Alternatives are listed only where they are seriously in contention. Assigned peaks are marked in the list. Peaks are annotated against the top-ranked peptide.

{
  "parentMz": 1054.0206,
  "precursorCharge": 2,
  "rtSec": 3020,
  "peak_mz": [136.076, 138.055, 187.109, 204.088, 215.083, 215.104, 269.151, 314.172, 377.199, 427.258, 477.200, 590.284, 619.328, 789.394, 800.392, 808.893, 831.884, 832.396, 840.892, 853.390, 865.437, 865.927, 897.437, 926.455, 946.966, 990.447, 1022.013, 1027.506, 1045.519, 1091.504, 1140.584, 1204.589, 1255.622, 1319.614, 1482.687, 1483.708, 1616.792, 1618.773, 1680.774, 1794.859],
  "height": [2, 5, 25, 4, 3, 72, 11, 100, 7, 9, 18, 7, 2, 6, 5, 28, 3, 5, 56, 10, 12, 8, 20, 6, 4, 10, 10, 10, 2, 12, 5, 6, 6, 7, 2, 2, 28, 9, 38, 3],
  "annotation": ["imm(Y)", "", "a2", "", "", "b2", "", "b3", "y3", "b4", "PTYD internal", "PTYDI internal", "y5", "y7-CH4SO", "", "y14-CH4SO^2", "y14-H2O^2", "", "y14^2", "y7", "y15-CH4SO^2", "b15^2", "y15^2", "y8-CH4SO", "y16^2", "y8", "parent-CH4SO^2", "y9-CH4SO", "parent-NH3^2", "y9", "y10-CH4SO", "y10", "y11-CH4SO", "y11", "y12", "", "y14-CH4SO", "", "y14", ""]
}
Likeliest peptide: DVVLPTYDITHSM[+15.9949]LEAMR, 99%
Theoretical neutral mass: 2106.0126 Da | Precursor error: +6.7 ppm | Explained intensity: 92% | Species: Homo sapiens | Measured neutral mass: 2106.027 Da | Order not fixed by the main ion series: D1-V2, P5-T6, S12-M13, L14-E15, A16-R18

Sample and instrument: The analysed material came from Homo sapiens. Digestion protease: trypsin. Precursors were fragmented using HCD.